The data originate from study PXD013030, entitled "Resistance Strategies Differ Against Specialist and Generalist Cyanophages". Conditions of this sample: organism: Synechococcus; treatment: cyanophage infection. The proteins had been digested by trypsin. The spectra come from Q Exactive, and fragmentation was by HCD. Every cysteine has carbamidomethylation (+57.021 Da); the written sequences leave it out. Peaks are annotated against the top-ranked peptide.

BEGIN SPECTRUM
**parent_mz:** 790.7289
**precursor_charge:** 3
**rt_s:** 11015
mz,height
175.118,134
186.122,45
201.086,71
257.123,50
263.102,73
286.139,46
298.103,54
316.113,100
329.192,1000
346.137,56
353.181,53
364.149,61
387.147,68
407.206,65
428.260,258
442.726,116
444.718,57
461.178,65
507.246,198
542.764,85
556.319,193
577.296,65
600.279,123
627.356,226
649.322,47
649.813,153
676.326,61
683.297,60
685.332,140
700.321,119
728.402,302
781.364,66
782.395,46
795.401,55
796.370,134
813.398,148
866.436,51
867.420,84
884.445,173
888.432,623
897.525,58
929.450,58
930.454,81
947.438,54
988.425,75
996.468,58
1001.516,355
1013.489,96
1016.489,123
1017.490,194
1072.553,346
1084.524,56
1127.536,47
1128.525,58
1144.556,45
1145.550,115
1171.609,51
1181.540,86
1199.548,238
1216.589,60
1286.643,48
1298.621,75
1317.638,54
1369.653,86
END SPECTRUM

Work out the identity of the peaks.
y1 +R = 175.118 | y3 +PG = 329.192 | y4 +V = 428.260 | y5 +Q = 556.319 | y6 +A = 627.356 | y7 +T = 728.402 | y8 +C = 888.432 | y8²⁺ = 444.718 | y9 +I = 1001.516 | y10 +A = 1072.553 | y11 +V = 1171.609 | y12 +D = 1286.643 | b2 +QQ = 257.123 | b6 = 700.321 | b7 +L = 813.398 | b8 +A = 884.445 | b9 +E = 1013.489 | b10 +A = 1084.524 | b11 +D = 1199.548 | b12 +V = 1298.621 | b13 +A = 1369.653 | b3-NH3 = 353.181 | b6-NH3 = 683.297 | b7-H2O = 795.401 | b8-H2O = 866.436 | b8-NH3 = 867.420 | b9-NH3 = 996.468 | b11-H2O = 1181.540 | int. AE = 201.086 | int. ADV = 286.139 | int. EAD-H2O = 298.103 | int. EAD = 316.113 | int. AEAD = 387.147 | int. CTAQ = 461.178

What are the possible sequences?
QQLSDQLAEADVAICTAQVPGR (prob. 99%)

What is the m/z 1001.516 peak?
Identity of m/z 1001.516: y9 - the last 9 residues (ICTAQVPGR), charge 1+.

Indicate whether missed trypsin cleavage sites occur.
It has none.

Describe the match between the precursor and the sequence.
The theoretical m/z is 790.7288, which gives an error of +0.1 ppm.

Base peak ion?
m/z: 329.192 | Ion: y3 | Description: the last 3 residues (PGR), charge 1+